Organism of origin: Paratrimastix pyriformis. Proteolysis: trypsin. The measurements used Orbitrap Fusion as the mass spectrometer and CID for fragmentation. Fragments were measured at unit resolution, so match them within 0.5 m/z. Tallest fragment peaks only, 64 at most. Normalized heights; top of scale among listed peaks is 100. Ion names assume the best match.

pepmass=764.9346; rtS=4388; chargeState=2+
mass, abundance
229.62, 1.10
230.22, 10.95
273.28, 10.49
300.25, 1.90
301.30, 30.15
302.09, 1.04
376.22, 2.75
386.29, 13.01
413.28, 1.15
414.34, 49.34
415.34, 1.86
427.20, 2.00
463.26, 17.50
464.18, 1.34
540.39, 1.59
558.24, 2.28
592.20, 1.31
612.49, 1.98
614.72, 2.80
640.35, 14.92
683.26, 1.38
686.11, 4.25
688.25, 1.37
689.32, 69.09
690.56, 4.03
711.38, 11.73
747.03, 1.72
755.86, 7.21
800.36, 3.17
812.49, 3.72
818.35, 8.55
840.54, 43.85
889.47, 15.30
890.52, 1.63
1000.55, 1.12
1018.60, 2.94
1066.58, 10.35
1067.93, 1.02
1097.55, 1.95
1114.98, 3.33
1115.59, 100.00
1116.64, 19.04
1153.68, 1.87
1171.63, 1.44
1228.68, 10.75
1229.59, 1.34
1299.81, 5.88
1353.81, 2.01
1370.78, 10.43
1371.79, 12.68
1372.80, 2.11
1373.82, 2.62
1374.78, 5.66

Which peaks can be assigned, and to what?
- y8, 1115.59
- y4, 689.32
- b2, 414.34
- b6, 840.54
- b1, 301.30
- y8 isotope, 1116.64
- y2, 463.26
- y6, 889.47
- b4, 640.35
- a2, 386.29
- b5, 711.38
- y9, 1228.68
- a1, 273.28
- b8, 1066.58
- y5, 818.35
- prec-H2O^2+, 755.86
- a6, 812.49
- y5-H2O, 800.36
- y7, 1018.60
- y9^2+, 614.72
- y1, 376.22
- y8^2+, 558.24
- y8-H2O, 1097.55
- b9, 1153.68
- b2 isotope, 415.34
- y6 isotope, 890.52
- y2 isotope, 464.18
- y9 isotope, 1229.59
- y7-H2O, 1000.55

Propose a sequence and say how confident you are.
{"[TMT6plex]-ALPEAEPESK[TMT6plex]": "99%"}

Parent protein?
Uncharacterized protein (PAPYR_1590, A0ABQ8UYQ8), residues 213 to 222.

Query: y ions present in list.
y1, y2, y4, y5, y6, y7, y8 and y9.

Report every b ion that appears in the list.
b1, b2, b4, b5, b6, b8 and b9.